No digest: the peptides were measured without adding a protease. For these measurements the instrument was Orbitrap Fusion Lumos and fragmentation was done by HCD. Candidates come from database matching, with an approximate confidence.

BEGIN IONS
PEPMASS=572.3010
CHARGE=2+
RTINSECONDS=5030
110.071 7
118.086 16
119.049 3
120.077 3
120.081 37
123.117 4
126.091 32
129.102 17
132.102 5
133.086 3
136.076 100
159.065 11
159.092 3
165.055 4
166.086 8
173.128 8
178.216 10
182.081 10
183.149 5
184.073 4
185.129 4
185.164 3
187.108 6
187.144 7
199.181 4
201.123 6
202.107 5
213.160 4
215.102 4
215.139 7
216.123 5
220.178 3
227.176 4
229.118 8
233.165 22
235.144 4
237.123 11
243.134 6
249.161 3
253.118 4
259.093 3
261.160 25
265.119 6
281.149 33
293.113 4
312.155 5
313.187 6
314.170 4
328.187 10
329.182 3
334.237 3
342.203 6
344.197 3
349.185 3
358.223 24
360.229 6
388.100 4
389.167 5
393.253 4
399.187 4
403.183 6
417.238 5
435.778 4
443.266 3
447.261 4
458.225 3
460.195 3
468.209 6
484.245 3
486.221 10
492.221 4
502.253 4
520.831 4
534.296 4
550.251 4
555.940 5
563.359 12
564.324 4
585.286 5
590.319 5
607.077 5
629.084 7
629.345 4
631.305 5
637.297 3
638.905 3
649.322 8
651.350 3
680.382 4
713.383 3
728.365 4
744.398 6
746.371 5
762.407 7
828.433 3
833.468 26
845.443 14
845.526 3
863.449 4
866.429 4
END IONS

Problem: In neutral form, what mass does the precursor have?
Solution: 1142.587 Da, which is the difference m/z − 1.00728 multiplied by 2.

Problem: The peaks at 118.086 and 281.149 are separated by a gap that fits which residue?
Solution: Subtraction gives 163.063, which matches the residue mass of tyrosine (Y) (163.063).

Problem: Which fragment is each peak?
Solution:
| m/z | ion |
|---|---|
| 118.09 | y1 +V |
| 281.15 | y2 +Y |
| 261.16 | b2 +FL |
| 360.23 | b3 +V |
| 447.26 | b4 +S |
| 534.30 | b5 +S |
| 649.32 | b6 +D |
| 762.41 | b7 +L |
| 863.45 | b8 +T |
| 631.31 | b6-H2O |
| 744.40 | b7-H2O |
| 845.44 | b8-H2O |
| 233.17 | a2 |
| 389.17 | int(VSSD) |
| 403.18 | int(SSDL) |
| 120.08 | Imm-F |
| 136.08 | Imm-Y |

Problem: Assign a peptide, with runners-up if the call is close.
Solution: FLVSSDLTYV
How sure: secure

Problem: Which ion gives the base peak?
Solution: m/z 136.076 corresponds to Imm-Y, i.e. the immonium ion of tyrosine.

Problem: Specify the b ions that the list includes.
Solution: b2, b3, b4, b5, b6, b7 and b8.

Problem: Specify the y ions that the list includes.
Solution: y1 and y2.

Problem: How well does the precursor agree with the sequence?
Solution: Calculation gives m/z 572.3002, hence an error of +1.3 ppm.